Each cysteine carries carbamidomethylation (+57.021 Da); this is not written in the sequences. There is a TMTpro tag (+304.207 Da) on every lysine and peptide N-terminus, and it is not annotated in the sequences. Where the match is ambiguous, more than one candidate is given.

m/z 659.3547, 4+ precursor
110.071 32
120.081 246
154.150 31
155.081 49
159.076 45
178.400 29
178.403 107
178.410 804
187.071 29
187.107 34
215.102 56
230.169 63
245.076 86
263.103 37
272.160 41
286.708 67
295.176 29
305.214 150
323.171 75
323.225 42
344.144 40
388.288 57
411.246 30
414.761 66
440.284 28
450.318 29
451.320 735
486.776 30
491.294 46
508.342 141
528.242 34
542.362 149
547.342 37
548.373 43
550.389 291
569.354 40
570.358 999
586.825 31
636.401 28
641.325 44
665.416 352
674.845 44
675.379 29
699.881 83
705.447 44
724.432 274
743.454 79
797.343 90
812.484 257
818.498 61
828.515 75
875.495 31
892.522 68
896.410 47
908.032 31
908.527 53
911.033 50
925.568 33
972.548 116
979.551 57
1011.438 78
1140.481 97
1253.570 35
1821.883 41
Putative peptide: PPAPGPASGGSGEVDELFDVK 90%
Chemical formula: C105[13C]14H186N24[15N]4O38; Calculated mass: 2633.3834 Da; Precursor mass error: +2.4 ppm; Explained intensity: 57%; Backbone bonds with an ion: 9 of 20; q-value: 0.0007; Protein match: Coatomer subunit epsilon (COPE, O14579); Residues: 3-23; Cleavage: one end was not made by the enzyme
Ions assigned: 120.081 imm(F); 155.081 int PG; 159.076 int AS; 187.071 int GE; 187.107 int VD-28; 215.102 int VD; 245.076 int DE; 263.103 int FD; 305.214 intact tag; 323.171 int PAPG; 344.144 int EVD; 451.320 y1; 542.362 a3; 550.389 y2; 570.358 b3; 665.416 y3; 724.432 b5; 812.484 y4; 892.522 b7; 925.568 y5; 979.551 b8

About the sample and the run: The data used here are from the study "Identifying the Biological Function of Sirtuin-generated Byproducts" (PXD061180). The sample comes from Homo sapiens. The sample: strain: HCT116; material: cell lysate; extract: soluble fraction after 48-58 °C heat gradient; multiplexed treatments: water control, O-acetyl-ADP-ribose, ADP-ribose, nicotinamide, NAD, AMP (1 mM each). Cleavage enzyme: trypsin. MS instrument: Orbitrap Fusion Lumos | fragmentation: HCD.